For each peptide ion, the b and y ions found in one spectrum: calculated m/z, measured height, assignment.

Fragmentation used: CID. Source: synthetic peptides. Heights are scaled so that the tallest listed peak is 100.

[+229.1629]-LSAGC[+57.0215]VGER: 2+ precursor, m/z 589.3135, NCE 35
```
m/z: 835.37 | int: 100 | assignment: y8
m/z: 1003.51 | int: 92 | assignment: b8
m/z: 230.63 | int: 55 | assignment: y4²⁺
m/z: 817.44 | int: 52 | assignment: b6
m/z: 343.25 | int: 45 | assignment: b1
m/z: 718.38 | int: 41 | assignment: b5
m/z: 558.34 | int: 30 | assignment: b4
m/z: 677.30 | int: 25 | assignment: y6
m/z: 748.34 | int: 25 | assignment: y7
m/z: 175.12 | int: 23 | assignment: y1
m/z: 430.29 | int: 23 | assignment: b2
m/z: 501.32 | int: 22 | assignment: b3
m/z: 874.47 | int: 22 | assignment: b7
m/z: 361.18 | int: 9 | assignment: y3
m/z: 460.25 | int: 8 | assignment: y4
m/z: 620.28 | int: 4 | assignment: y5
m/z: 310.64 | int: 2 | assignment: y5²⁺
m/z: 304.16 | int: 1 | assignment: y2
```

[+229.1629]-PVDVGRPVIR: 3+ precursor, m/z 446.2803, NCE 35
```
m/z: 398.76 | int: 100 | assignment: y7²⁺
m/z: 541.32 | int: 55 | assignment: b3
m/z: 581.86 | int: 16 | assignment: b9²⁺
m/z: 427.26 | int: 13 | assignment: b6²⁺
m/z: 484.32 | int: 13 | assignment: y4
m/z: 426.29 | int: 7 | assignment: b2
m/z: 175.12 | int: 6 | assignment: y1
m/z: 525.32 | int: 6 | assignment: b8²⁺
m/z: 640.39 | int: 3 | assignment: b4
m/z: 505.81 | int: 2 | assignment: y9²⁺
m/z: 387.27 | int: 1 | assignment: y3
m/z: 475.78 | int: 1 | assignment: b7²⁺
m/z: 697.41 | int: 1 | assignment: b5
```

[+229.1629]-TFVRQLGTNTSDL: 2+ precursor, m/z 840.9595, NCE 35
```
m/z: 775.41 | int: 100 | assignment: b12²⁺
m/z: 717.90 | int: 15 | assignment: b11²⁺
m/z: 623.86 | int: 12 | assignment: b9²⁺
m/z: 674.38 | int: 9 | assignment: b10²⁺
m/z: 974.60 | int: 8 | assignment: b6
m/z: 733.46 | int: 6 | assignment: b4
m/z: 577.35 | int: 5 | assignment: b3
m/z: 1104.56 | int: 5 | assignment: y10
m/z: 478.29 | int: 4 | assignment: b2
m/z: 1350.70 | int: 4 | assignment: y12
m/z: 1031.62 | int: 3 | assignment: b7
m/z: 1132.67 | int: 3 | assignment: b8
m/z: 1203.63 | int: 3 | assignment: y11
m/z: 331.22 | int: 2 | assignment: b1
m/z: 487.80 | int: 2 | assignment: b6²⁺
m/z: 549.25 | int: 2 | assignment: y5
m/z: 552.79 | int: 2 | assignment: y10²⁺
m/z: 566.84 | int: 2 | assignment: b8²⁺
m/z: 707.32 | int: 2 | assignment: y7
m/z: 820.40 | int: 2 | assignment: y8
m/z: 861.51 | int: 2 | assignment: b5
m/z: 1246.71 | int: 2 | assignment: b9
m/z: 435.21 | int: 1 | assignment: y4
m/z: 516.31 | int: 1 | assignment: b7²⁺
```

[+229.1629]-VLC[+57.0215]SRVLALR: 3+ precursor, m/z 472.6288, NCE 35
```
m/z: 621.38 | int: 100 | assignment: b9²⁺
m/z: 564.84 | int: 49 | assignment: b8²⁺
m/z: 442.32 | int: 33 | assignment: b2
m/z: 423.25 | int: 27 | assignment: b5²⁺
m/z: 571.39 | int: 27 | assignment: y5
m/z: 175.12 | int: 22 | assignment: y1
m/z: 359.24 | int: 16 | assignment: y3
m/z: 529.32 | int: 16 | assignment: b7²⁺
m/z: 544.32 | int: 13 | assignment: y9²⁺
m/z: 602.35 | int: 11 | assignment: b3
m/z: 329.24 | int: 8 | assignment: b1
m/z: 407.77 | int: 6 | assignment: y7²⁺
m/z: 288.20 | int: 4 | assignment: y2
m/z: 689.39 | int: 3 | assignment: b4
m/z: 236.67 | int: 2 | assignment: y4²⁺
m/z: 364.25 | int: 2 | assignment: y6²⁺
m/z: 487.78 | int: 2 | assignment: y8²⁺
m/z: 1128.68 | int: 2 | assignment: b8
```

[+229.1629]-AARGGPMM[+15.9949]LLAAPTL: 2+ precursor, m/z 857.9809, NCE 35
```
m/z: 693.38 | int: 100 | assignment: b12²⁺
m/z: 657.86 | int: 57 | assignment: b11²⁺
m/z: 1385.76 | int: 33 | assignment: b12
m/z: 622.35 | int: 23 | assignment: b10²⁺
m/z: 792.43 | int: 17 | assignment: b14²⁺
m/z: 330.20 | int: 14 | assignment: y3
m/z: 1314.72 | int: 9 | assignment: b11
m/z: 565.80 | int: 8 | assignment: b9²⁺
m/z: 1243.69 | int: 7 | assignment: b10
m/z: 1130.59 | int: 5 | assignment: y11
m/z: 401.24 | int: 3 | assignment: y4
m/z: 741.91 | int: 3 | assignment: b13²⁺
m/z: 509.26 | int: 2 | assignment: b8²⁺
m/z: 642.39 | int: 2 | assignment: b5
m/z: 528.35 | int: 1 | assignment: b3
m/z: 585.37 | int: 1 | assignment: b4
m/z: 672.36 | int: 1 | assignment: y13²⁺
m/z: 1017.52 | int: 1 | assignment: b8
```

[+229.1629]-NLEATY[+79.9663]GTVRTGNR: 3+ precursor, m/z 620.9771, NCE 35
```
m/z: 586.34 | int: 100 | assignment: b3
m/z: 843.91 | int: 81 | assignment: b13²⁺
m/z: 603.33 | int: 62 | assignment: y5
m/z: 638.30 | int: 49 | assignment: y11²⁺
m/z: 447.23 | int: 48 | assignment: y4
m/z: 657.38 | int: 43 | assignment: b4
m/z: 759.36 | int: 34 | assignment: y13²⁺
m/z: 707.85 | int: 33 | assignment: b10²⁺
m/z: 758.42 | int: 31 | assignment: b5
m/z: 430.74 | int: 29 | assignment: y8²⁺
m/z: 803.45 | int: 27 | assignment: y7
m/z: 344.21 | int: 24 | assignment: b1
m/z: 457.30 | int: 24 | assignment: b2
m/z: 302.17 | int: 23 | assignment: y5²⁺
m/z: 351.70 | int: 20 | assignment: y6²⁺
m/z: 786.88 | int: 17 | assignment: b12²⁺
m/z: 346.18 | int: 14 | assignment: y3
m/z: 402.23 | int: 13 | assignment: y7²⁺
m/z: 602.78 | int: 13 | assignment: y10²⁺
m/z: 552.25 | int: 8 | assignment: y9²⁺
m/z: 702.40 | int: 8 | assignment: y6
m/z: 1001.45 | int: 8 | assignment: b6
m/z: 1058.48 | int: 7 | assignment: b7
m/z: 1258.59 | int: 4 | assignment: b9
m/z: 289.16 | int: 3 | assignment: y2
m/z: 1103.50 | int: 3 | assignment: y9
m/z: 175.12 | int: 2 | assignment: y1
m/z: 860.47 | int: 2 | assignment: y8
m/z: 1159.52 | int: 2 | assignment: b8
m/z: 1275.58 | int: 2 | assignment: y11
m/z: 1204.55 | int: 1 | assignment: y10
```